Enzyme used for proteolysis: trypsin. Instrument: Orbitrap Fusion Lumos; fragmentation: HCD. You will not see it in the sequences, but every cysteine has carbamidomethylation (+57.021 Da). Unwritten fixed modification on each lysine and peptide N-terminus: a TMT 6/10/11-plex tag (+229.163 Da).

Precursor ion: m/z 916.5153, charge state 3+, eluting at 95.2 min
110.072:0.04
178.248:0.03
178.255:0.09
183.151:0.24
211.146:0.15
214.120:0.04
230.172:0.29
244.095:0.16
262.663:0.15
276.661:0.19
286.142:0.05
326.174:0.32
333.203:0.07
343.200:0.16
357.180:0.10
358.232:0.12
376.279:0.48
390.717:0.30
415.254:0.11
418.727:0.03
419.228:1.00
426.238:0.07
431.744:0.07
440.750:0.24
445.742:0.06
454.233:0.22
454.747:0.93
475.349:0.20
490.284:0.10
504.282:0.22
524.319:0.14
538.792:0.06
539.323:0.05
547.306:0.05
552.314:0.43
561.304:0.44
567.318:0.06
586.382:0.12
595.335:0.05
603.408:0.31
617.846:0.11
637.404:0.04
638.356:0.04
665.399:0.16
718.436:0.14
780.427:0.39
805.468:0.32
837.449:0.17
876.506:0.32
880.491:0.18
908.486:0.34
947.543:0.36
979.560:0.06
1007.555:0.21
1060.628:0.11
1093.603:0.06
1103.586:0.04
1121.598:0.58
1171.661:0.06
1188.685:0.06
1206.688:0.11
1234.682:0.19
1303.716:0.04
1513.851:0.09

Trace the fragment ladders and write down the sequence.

The neutral mass of the precursor (m/z 916.5153, 3+) is 2746.524 Da.

In the y series, reading runs from the C-terminus and begins at water plus a proton (19.018):
y1 376.279: +357.261 = K(+229.16)
y2 475.349: +99.070 = V
y3 603.408: +128.059 = Q
y4 718.436: +115.028 = D
y5 805.468: +87.032 = S
y6 876.506: +71.038 = A
y7 947.543: +71.037 = A
y8 1060.628: +113.085 = L/I
y9 1188.685: +128.057 = Q
y10 1303.716: +115.031 = D
y12 1513.851: +210.135 = a gap (could be L/I + P, in either order)
From the last y ion to the whole peptide (MH+): 1233.68 = a gap (residues unknown)

b ions in order from the N-terminus, measured from a proton (1.007):
b1 358.232: +357.225 = Q with the terminal +229.16
b2 415.254: +57.022 = G
b3 552.314: +137.060 = H
b4 665.399: +113.085 = L/I
b5 780.427: +115.028 = D
b6 837.449: +57.022 = G
b7 908.486: +71.037 = A
b8 1007.555: +99.069 = V
b9 1121.598: +114.043 = N
b10 1234.682: +113.084 = L/I

Result: QGHLDGAVNL<gap 210.135>DQLAASDQVK, incomplete where a mass is shown. L stands for leucine or isoleucine, which have the same mass.

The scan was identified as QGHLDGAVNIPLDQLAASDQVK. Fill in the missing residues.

PL weighs 210.137, for the gap of 210.135.
The whole peptide comes to 2746.502 Da, against 2746.524 measured.

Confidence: almost certain, 99%
Peaks accounted for: {"y1": 376.279, "y2": 475.349, "y3": 603.408, "y4": 718.436, "y5": 805.468, "y6": 876.506, "y7": 947.543, "y8": 1060.628, "y9": 1188.685, "y10": 1303.716, "y12": 1513.851, "b1": 358.232, "b2": 415.254, "b3": 552.314, "b3²⁺": 276.661, "b4": 665.399, "b4²⁺": 333.203, "b5": 780.427, "b5²⁺": 390.717, "b6": 837.449, "b6²⁺": 419.228, "b7": 908.486, "b7²⁺": 454.747, "b8": 1007.555, "b8²⁺": 504.282, "b9": 1121.598, "b9²⁺": 561.304, "b10": 1234.682, "b10²⁺": 617.846, "y3-NH3": 586.382, "y9-NH3": 1171.661, "b7-H2O²⁺": 445.742, "b9-H2O": 1103.586, "a3": 524.319, "a4": 637.404, "a7": 880.491, "a8": 979.560, "a9": 1093.603, "a10": 1206.688, "int. IP-CO": 183.151, "int. IP": 211.146, "int. VN": 214.120, "int. DQ": 244.095, "int. LDG": 286.142, "int. PLD": 326.174, "int. LAAS": 343.200, "int. LDQ": 357.180, "int. PLDQ": 454.233, "int. PLDQL": 567.318, "int. PLDQLA": 638.356, "H immonium": 110.072, "tag ion": 230.172}